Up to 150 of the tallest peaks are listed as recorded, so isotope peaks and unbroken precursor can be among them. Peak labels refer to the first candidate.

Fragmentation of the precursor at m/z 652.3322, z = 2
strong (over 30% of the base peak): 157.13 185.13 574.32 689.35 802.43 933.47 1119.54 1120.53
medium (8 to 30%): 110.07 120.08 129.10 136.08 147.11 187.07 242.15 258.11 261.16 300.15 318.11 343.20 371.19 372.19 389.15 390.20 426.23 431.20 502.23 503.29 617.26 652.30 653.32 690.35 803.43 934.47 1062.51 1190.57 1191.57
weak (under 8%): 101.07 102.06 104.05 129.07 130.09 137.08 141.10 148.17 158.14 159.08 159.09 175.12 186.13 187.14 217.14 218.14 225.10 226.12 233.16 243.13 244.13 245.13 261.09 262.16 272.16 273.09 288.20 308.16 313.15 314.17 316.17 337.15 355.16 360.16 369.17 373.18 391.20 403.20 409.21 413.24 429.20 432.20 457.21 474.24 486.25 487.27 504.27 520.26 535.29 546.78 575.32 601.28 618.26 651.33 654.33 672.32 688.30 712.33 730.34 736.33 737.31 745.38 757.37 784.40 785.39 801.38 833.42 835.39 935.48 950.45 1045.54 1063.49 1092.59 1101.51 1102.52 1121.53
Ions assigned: 147.11 y1, 261.16 y2, 390.20 y3, 503.29 y4, 574.32 y5, 689.35 y6, 802.43 y7, 933.47 y8, 1062.51 y9, 1119.54 y10, 1190.57 y11, 185.13 b2, 242.15 b3, 371.19 b4, 502.23 b5, 730.34 b7, 801.38 b8, 129.10 y1-H2O, 130.09 y1-NH3, 244.13 y2-NH3, 372.19 y3-H2O, 486.25 y4-NH3, 672.32 y6-NH3, 1102.52 y10-NH3, 712.33 b7-H2O, 157.13 a2, 343.20 a4, 474.24 a5, 101.07 int AG-CO, 129.07 int AG, 159.08 int GE-CO, 187.07 int GE, 217.14 int ML-CO, 243.13 int IE, 245.13 int ML, 258.11 int AGE, 261.09 int EM, 300.15 int LDA, 318.11 int GEM, 360.16 int MLD, 389.15 int AGEM, 413.24 int LDAI, 429.20 int DAIE, 431.20 int GEML, 102.06 imm. E, 104.05 imm. M, 158.14 a2 13C, 186.13 b2 13C, 262.16 y2 13C, 391.20 y3 13C, 432.20 int GEML 13C, 575.32 y5 13C, 690.35 y6 13C, 803.43 y7 13C, 934.47 y8 13C, 935.48 y8 13C2, 1120.53 y10 13C, 1121.53 y10 13C2, 1191.57 y11 13C
Candidate sequences:
1. LAGEMLDAIENK (prob. 99%)
PTMs: none
Calculated mass: 1302.6490 Da
Matched intensity: 79%
Backbone bonds with an ion: 11 of 11
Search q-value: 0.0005

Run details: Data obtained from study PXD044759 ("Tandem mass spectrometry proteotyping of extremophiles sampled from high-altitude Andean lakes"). Cells grown in liquid culture; proteins loaded on SP3 beads, reduced, alkylated and trypsin-digested; peptides analysed by shotgun LC-MS/MS on a Q Exactive HF. Recorded for this sample: organism: unclassified Chromatiaceae bacterium; strain: isolate SS13; material: cells. Peptides were produced with trypsin as the protease. Note that the instrument was Q Exactive HF.